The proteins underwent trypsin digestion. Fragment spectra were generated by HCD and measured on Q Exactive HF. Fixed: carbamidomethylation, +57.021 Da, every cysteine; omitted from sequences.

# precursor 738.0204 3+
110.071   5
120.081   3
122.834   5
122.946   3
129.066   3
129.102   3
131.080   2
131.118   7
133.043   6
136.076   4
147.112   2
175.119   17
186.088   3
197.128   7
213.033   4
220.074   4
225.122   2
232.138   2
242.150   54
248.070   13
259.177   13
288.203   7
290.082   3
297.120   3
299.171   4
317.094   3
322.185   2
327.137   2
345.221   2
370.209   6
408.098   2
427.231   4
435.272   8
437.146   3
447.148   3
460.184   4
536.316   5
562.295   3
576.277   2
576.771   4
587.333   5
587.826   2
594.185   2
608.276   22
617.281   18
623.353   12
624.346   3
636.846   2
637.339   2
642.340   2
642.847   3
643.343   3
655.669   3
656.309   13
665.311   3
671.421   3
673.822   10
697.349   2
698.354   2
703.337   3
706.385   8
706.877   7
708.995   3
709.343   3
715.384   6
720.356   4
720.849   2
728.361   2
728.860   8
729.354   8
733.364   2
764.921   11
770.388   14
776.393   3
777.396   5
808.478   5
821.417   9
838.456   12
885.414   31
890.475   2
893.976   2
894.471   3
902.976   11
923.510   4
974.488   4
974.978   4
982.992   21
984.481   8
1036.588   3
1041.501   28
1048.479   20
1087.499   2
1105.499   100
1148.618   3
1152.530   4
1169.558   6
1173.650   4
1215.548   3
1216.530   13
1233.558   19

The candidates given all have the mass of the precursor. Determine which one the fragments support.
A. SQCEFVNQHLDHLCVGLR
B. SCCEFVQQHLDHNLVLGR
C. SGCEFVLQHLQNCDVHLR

(B)

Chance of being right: 0.99
Explained peaks: 982.992 y16++; 175.119 y1; 248.070 b2; 838.456 y14++; 764.921 y13++; 902.976 y15++; 706.385 y12-H2O++; 706.877 y12-NH3++; 715.384 y12++; 133.043 imm(C(cam)); 587.333 y10++; 110.071 imm(H); 808.478 y7; 923.510 y8; 220.074 a2; 1173.650 y10; 894.471 y15-NH3++; 120.081 imm(F); 643.343 y11-NH3++ 13C; 642.847 y11-NH3++; 1036.588 y9; 671.421 y6; 437.146 int(CEF); 893.976 y15-H2O++; 345.221 y3; 408.098 b3; 232.138 y2